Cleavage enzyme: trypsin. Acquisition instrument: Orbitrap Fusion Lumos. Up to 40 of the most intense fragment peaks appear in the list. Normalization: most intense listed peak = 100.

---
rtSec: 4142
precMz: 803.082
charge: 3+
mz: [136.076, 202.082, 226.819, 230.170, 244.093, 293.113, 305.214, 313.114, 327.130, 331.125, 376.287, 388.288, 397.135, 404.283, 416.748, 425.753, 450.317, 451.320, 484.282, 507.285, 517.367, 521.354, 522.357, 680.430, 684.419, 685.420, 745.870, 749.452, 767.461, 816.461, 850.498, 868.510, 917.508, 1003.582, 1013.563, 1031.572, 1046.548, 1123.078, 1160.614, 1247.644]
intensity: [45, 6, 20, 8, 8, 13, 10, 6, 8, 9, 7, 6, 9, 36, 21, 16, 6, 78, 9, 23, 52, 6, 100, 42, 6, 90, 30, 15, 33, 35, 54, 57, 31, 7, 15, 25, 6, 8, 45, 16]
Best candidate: [TMTpro]-VIYSTYESNETMYAK[TMTpro], 99%
Monoisotopic mass: 2406.2274 Da | Backbone bonds with an ion: 14 of 14 | Neutral mass: 2406.224 Da | Stretches of unproven order: none
Explained peaks: 451.32 -> y1 | 522.36 -> y2 | 685.42 -> y3 | 816.46 -> y4 | 917.51 -> y5 | 1046.55 -> y6 | 404.28 -> b1 | 517.37 -> b2 | 680.43 -> b3 | 767.46 -> b4 | 868.51 -> b5 | 1031.57 -> b6 | 1160.61 -> b7 | 1247.64 -> b8 | 749.45 -> b4-H2O | 850.50 -> b5-H2O | 1013.56 -> b6-H2O | 376.29 -> a1 | 1003.58 -> a6 | 202.08 -> SN internal | 244.09 -> NE internal | 293.11 -> YE internal | 313.11 -> ESN-H2O internal | 331.13 -> ESN internal | 136.08 -> immonium Y | 305.21 -> intact tag